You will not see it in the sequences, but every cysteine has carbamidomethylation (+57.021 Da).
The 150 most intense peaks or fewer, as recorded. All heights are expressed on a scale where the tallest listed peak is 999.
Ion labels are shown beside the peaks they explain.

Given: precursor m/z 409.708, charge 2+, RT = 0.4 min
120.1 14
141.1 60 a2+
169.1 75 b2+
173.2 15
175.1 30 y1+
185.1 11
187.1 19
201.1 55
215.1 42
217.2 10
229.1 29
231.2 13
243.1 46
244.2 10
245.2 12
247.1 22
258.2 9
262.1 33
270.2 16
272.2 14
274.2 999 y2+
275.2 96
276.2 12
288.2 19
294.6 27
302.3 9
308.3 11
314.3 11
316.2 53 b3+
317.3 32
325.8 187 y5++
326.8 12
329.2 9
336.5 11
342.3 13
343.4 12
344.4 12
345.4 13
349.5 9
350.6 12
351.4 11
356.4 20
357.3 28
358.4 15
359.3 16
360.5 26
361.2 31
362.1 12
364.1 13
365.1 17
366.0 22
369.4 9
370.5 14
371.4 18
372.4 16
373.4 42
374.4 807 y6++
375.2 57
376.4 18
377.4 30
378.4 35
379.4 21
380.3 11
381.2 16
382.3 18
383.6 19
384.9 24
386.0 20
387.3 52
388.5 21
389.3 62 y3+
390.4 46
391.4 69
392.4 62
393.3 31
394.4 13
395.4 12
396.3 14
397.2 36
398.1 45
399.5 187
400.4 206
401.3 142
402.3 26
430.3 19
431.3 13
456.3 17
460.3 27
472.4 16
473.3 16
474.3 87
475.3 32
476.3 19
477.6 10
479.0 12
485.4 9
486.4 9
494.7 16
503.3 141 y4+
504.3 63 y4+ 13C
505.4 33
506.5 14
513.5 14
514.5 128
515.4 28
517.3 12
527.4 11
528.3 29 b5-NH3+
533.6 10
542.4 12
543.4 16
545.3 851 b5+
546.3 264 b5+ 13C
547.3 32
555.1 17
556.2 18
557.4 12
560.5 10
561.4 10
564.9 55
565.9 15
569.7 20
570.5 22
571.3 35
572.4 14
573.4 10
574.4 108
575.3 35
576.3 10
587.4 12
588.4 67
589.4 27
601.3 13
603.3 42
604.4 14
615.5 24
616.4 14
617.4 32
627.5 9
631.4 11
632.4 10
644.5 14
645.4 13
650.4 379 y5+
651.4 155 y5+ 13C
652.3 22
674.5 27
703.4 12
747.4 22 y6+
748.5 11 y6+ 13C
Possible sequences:
1. APFNDVR [firm]
Modified residues: none | Chemical formula: C36H55N11O11 | Calculated mass: 817.4083 Da | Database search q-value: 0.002 | Measured neutral mass: 817.401 Da | Order not shown by the fragments: none

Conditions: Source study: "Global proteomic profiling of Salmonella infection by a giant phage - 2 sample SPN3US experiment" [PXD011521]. The protease here was trypsin. Acquisition instrument: LTQ Orbitrap Velos. Fragment m/z values are accurate only to about 0.5.